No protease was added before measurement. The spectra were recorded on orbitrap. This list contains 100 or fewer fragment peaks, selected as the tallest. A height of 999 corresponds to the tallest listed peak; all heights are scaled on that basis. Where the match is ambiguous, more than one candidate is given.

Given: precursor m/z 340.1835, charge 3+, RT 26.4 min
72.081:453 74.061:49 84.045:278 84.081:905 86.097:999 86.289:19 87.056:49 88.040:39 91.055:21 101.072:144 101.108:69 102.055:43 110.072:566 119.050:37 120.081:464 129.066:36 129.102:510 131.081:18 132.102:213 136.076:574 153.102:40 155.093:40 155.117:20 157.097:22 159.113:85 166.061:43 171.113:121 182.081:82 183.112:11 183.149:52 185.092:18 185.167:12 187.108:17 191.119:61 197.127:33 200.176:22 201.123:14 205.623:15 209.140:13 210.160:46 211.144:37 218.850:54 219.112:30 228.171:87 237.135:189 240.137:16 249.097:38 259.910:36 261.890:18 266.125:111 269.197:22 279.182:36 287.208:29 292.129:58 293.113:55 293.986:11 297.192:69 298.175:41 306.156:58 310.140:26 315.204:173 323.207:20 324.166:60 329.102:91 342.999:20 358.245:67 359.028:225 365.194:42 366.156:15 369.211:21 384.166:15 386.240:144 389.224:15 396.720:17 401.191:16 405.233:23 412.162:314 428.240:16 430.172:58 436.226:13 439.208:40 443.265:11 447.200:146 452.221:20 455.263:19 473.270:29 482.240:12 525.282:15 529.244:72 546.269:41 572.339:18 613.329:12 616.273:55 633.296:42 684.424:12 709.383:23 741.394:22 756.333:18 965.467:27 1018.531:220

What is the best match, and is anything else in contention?
KVSASVHQY
Probability: 0.99

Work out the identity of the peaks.
mz,ion
84.081,K-NH3 immonium
136.076,Y immonium
110.072,H immonium
72.081,V immonium
84.045,Q-NH3 immonium
1018.531,precursor
237.135,b5^2
315.204,b3
447.200,y3
101.072,Q immonium
386.240,b4
228.171,b2
182.081,y1
529.244,y4-NH3
297.192,b3-H2O
101.108,a1
358.245,a4
324.166,int. SVH
292.129,y2-H2O
430.172,y3-NH3
306.156,int. SVH-H2O
293.113,y2-NH3
616.273,y5-NH3
210.160,b2-H2O
633.296,y5
365.194,int. VHQ
298.175,b3-NH3
546.269,y4
211.144,b2-NH3
287.208,a3
473.270,b5
310.140,y2
200.176,a2
369.211,b4-NH3
455.263,b5-H2O
572.339,b6